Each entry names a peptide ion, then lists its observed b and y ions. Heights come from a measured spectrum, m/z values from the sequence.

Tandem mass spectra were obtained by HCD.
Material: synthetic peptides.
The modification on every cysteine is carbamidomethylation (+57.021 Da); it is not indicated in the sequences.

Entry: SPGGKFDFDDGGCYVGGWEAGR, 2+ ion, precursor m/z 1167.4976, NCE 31
175.119 26 y1
232.140 11 y2
299.135 25 b4
303.178 31 y3
427.230 42 b5
432.220 21 y4
574.298 30 b6
675.321 15 y6
689.325 34 b7
732.342 75 y7
831.411 20 y8
836.394 22 b8
951.421 26 b9
994.474 21 y9
1018.434 21 y18++
1046.945 31 y19++
1066.448 56 b10
1075.455 71 y20++
1123.982 57 y21++
1154.505 15 y10
1268.548 100 y12
1383.575 58 y13
1498.602 19 y14
1602.653 12 b15
1645.670 45 y15
1760.697 34 y16
1907.765 28 y17

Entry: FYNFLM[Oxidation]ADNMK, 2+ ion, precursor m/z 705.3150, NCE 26
147.113 8 y1
278.153 7 y2
311.139 45 b2
392.196 12 y3
419.694 3 y7++
425.182 48 b3
493.228 5 y8++
507.223 11 y4
550.249 18 y9++
572.250 14 b4
578.260 28 y5
631.781 13 y10++
685.334 5 b5
725.296 58 y6
832.370 4 b6
838.380 73 y7
903.407 2 b7
985.448 49 y8
1018.434 3 b8
1099.491 100 y9
1132.477 2 b9
1262.554 8 y10
1263.517 4 b10

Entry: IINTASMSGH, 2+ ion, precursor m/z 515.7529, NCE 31
156.077 54 y1
213.098 14 y2
227.175 42 b2
300.130 22 y3
341.218 10 b3
431.171 13 y4
442.266 2 b4
459.211 3 y9++
518.203 33 y5
589.240 30 y6
690.288 27 y7
804.331 100 y8
917.415 13 y9

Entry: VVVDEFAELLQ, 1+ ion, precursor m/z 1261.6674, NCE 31
147.076 28 y1
199.144 51 b2
260.160 19 y2
298.213 24 b3
413.239 58 b4
542.282 52 b5
689.350 63 b6
760.388 61 b7
889.430 100 b8
1002.514 39 b9